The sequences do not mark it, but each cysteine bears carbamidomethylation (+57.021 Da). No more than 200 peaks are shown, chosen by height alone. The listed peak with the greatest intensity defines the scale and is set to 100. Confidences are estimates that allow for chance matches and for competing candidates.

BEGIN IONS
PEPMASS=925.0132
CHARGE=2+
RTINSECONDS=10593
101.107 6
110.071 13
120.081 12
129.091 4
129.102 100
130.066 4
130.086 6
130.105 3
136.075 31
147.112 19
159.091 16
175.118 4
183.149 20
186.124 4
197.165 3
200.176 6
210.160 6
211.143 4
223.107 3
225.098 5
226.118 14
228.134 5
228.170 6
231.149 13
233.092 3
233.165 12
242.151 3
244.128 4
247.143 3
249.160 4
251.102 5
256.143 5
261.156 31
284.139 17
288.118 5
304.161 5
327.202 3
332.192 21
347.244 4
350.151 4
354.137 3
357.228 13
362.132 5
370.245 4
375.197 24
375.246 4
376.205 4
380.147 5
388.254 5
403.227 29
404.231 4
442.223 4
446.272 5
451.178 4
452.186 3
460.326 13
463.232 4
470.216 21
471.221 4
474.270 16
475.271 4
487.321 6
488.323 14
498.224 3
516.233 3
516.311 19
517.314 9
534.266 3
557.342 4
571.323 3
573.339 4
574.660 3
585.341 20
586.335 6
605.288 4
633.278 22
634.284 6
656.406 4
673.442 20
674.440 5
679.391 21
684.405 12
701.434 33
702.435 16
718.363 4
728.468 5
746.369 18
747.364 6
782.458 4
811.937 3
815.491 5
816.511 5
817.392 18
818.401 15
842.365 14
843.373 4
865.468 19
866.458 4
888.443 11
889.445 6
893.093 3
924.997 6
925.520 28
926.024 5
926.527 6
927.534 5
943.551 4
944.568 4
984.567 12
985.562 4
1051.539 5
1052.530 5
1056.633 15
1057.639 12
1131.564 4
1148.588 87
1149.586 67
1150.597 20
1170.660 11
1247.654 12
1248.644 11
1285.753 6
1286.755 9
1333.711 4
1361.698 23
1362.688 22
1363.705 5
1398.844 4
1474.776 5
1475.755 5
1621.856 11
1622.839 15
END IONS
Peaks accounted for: y_1 at 147.112; y_2 at 261.156; y_3 at 332.192; y_4 at 403.227; y_5 at 516.311; y_6 at 679.391; y_7 at 865.468; y_8 at 1051.539; y_9 at 1148.588; y_10 at 1247.654; y_11 at 1361.698; y_12 at 1474.776; y_13 at 1621.856; b_2 at 228.170; b_3 at 375.246; b_4 at 488.323; b_6 at 701.434; b_8 at 984.567; b_9 at 1170.660; b_10 at 1333.711; y_1-H2O at 129.102; y_1-NH3 at 130.086; y_2-NH3 at 244.128; y_9-NH3 at 1131.564; b_2-H2O at 210.160; b_2-NH3 at 211.143; b_3-H2O at 357.228; b_5-NH3 at 585.341; b_6-NH3 at 684.405; a_1 at 101.107; a_2 at 200.176; a_3 at 347.244; a_4 at 460.326; a_6 at 673.442; IN internal at 228.134; VF internal at 247.143; PW-CO internal at 256.143; PW internal at 284.139; INV internal at 327.202; WY internal at 350.151; WYL internal at 463.232; PWW internal at 470.216; VFIN internal at 474.270; PWWY internal at 633.278; PWWYL internal at 746.369; imm F at 120.081; imm Y at 136.075; imm W at 159.091; y_1-H2O iso1 at 130.105; y_4 iso1 at 404.231; PWW internal iso1 at 471.221; VFIN internal iso1 at 475.271; y_5 iso1 at 517.314; PWWY internal iso1 at 634.284; a_6 iso1 at 674.440; b_6 iso1 at 702.435; b_8 iso1 at 985.562; y_9 iso1 at 1149.586; y_9 iso2 at 1150.597
Candidate peptides: {"KVFINVPWWYLAANK": 0.99}
Chemical formula: C93H133N21O19
Calculated mass: 1848.0087 Da
Error: +1.7 ppm
Matched intensity: 64%
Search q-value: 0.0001
Residues the ladder does not order: K1-V2

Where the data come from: Digest: trypsin. The mass spectrometer used for acquisition was Q Exactive.